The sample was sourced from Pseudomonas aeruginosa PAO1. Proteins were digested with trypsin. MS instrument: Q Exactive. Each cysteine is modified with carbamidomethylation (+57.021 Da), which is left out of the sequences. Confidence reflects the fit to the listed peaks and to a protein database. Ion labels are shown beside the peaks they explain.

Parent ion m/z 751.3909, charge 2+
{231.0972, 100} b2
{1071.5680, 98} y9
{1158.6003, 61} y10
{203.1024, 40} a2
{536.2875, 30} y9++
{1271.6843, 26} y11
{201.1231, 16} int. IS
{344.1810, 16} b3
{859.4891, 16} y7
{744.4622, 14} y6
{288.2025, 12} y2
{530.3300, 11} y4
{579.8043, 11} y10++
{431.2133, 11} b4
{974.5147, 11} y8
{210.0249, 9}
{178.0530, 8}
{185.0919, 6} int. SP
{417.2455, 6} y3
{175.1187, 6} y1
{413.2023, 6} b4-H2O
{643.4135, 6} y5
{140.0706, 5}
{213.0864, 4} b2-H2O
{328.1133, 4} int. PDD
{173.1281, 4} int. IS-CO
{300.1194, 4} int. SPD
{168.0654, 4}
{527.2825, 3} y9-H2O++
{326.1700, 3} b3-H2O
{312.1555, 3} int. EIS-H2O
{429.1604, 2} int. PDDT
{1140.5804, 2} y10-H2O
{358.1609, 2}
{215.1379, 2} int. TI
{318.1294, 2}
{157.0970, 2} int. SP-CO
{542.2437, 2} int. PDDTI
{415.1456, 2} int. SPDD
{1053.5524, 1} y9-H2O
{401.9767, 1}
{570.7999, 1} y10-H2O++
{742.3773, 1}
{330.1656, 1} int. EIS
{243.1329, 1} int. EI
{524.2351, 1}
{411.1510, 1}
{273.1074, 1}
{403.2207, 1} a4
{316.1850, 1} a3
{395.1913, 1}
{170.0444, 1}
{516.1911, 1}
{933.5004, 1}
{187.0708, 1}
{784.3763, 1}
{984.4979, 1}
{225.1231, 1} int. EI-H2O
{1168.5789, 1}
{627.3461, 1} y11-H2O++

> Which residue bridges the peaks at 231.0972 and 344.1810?
That is a gap of 113.0838, so it matches leucine or isoleucine (L/I) (residue mass 113.0841).

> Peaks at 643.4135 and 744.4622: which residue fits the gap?
Gap 101.0487: threonine (T), residue mass 101.0477.

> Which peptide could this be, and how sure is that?
TEISPDDTILELR
Conf.: high

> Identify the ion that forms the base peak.
Identity of m/z 231.0972: b2 - the first 2 residues (TE), charge 1+.

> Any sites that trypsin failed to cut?
Missed cleavages: none.

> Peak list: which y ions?
y1, y2, y3, y4, y5, y6, y7, y8, y9, y10 and y11.